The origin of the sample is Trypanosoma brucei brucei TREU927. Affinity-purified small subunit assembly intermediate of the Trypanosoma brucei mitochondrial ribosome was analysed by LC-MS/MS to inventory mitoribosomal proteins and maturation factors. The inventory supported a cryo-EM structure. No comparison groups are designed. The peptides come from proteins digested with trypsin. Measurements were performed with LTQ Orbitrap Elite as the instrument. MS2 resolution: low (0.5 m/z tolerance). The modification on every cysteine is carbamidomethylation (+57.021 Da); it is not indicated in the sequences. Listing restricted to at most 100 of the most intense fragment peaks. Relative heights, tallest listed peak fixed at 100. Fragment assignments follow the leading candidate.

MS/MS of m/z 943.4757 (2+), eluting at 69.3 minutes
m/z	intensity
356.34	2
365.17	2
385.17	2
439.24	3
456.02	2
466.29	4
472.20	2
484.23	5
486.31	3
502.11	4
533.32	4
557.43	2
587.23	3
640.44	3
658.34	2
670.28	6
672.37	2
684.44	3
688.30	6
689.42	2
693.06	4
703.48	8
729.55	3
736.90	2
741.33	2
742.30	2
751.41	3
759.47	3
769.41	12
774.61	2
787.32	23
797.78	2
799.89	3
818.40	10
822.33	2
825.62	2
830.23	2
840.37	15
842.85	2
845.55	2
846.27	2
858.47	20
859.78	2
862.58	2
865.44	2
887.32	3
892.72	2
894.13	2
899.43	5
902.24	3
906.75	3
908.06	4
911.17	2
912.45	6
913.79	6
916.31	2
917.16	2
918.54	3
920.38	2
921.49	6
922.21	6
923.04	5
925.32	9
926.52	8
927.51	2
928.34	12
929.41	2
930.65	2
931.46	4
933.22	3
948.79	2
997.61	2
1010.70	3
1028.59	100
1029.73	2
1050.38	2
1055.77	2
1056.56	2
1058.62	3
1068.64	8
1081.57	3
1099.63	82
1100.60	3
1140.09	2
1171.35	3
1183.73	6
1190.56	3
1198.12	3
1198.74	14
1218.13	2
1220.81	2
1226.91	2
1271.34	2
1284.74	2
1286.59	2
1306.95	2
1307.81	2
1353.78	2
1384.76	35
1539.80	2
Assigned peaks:
| m/z | ion |
|---|---|
| 533.32 | y4 |
| 703.48 | y6 +GL |
| 818.40 | y7 +N(+0.98) |
| 931.46 | y8 +L |
| 466.29 | y8 2+ |
| 1028.59 | y9 +P |
| 1099.63 | y10 +A |
| 1198.74 | y11 +V |
| 1384.76 | y12 +W |
| 693.06 | y12 2+ |
| 502.11 | b5 |
| 688.30 | b6 +W |
| 787.32 | b7 +V |
| 858.47 | b8 +A |
| 1068.64 | b10 +PL |
| 1183.73 | b11 +N(+0.98) |
| 1539.80 | b14 +GLW |
| 1081.57 | y10-H2O |
| 385.17 | b4-H2O |
| 484.23 | b5-H2O |
| 670.28 | b6-H2O |
| 769.41 | b7-H2O |
| 840.37 | b8-H2O |
| 759.47 | a7 |
| 689.42 | b6 M+1 |
| 1029.73 | y9 M+1 |
| 1100.60 | y10 M+1 |
Peptide call: EGDTVWVAPLN(+0.98)GLWATR 99%
Modifications: deamidation on N11; Chemical formula: C86H128N22O26; Precursor mass error: -0.1 ppm; Bonds covered: 9 of 16; Protein: Oxidoreductase, putative (Tb07.30D13.370, Q57TX8); Species: Trypanosoma brucei; Precursor neutral mass: 1884.937 Da